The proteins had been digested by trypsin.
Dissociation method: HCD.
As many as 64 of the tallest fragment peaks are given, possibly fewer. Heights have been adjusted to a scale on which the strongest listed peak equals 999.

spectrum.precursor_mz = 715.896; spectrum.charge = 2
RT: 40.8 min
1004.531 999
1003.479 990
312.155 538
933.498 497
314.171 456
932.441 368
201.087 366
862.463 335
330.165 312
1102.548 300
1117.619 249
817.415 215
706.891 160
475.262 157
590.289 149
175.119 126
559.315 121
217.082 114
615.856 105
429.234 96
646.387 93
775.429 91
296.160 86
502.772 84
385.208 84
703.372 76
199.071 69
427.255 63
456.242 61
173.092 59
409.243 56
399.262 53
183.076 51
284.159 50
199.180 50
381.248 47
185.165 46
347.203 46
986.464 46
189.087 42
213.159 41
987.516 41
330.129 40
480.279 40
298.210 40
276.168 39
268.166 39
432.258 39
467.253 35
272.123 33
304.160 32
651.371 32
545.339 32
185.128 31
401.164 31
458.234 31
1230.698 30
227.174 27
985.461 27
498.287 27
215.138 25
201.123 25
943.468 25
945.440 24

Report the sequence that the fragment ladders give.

A precursor at m/z 715.896 with charge 2+ means a neutral mass of 1429.777 Da.

y series, read from the C-terminus, starting from water plus a proton (19.018):
y1 175.119: +156.101 = R
y2 304.160: +129.041 = E
y3 432.258: +128.098 = K
y4 545.339: +113.081 = L/I
y5 646.387: +101.048 = T
y6 775.429: +129.042 = E
y7 862.463: +87.034 = S
y8 933.498: +71.035 = A
y9 1004.531: +71.033 = A
y10 1117.619: +113.088 = L/I
y11 1230.698: +113.079 = L/I
Remaining mass between the last y ion and MH+: 200.09 = a gap consistent with A + E

From the N-terminus, the b series, with one proton (1.007) as its origin:
b2 201.087: +200.080 = a gap consistent with A + E
b3 314.171: +113.084 = L/I
b4 427.255: +113.084 = L/I
b5 498.287: +71.032 = A

Putting the steps together: <gap 200.080>LLAASETLKER. This is not a full sequence. L = Leu or Ile.

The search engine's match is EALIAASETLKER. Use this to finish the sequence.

200.080: EA, 200.080 by calculation
The whole peptide comes to 1429.778 Da, against 1429.777 measured.

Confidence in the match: 0.99
Explained peaks: a2 at 173.092 | y1 at 175.119 | b2-H2O at 183.076 | int(AL) at 185.128 | int(SE-CO) at 189.087 | int(SE-H2O) at 199.071 | int(LI-CO) at 199.180 | b2 at 201.087 | int(TL) at 215.138 | int(SE) at 217.082 | int(LI) at 227.174 | b3-H2O at 296.160 | int(ALI) at 298.210 | y2 at 304.160 | b3 at 314.171 | a4 at 399.262 | b4-H2O at 409.243 | b4 at 427.255 | y3 at 432.258 | y8++ at 467.253 | b5-H2O at 480.279 | b5 at 498.287 | y9++ at 502.772 | y4 at 545.339 | y10++ at 559.315 | y11++ at 615.856 | y5 at 646.387 | y12++ at 651.371 | prec-H2O++ at 706.891 | y6 at 775.429 | y7 at 862.463 | y8 at 933.498 | y9-NH3 at 987.516 | y9 at 1004.531 | y10 at 1117.619 | y11 at 1230.698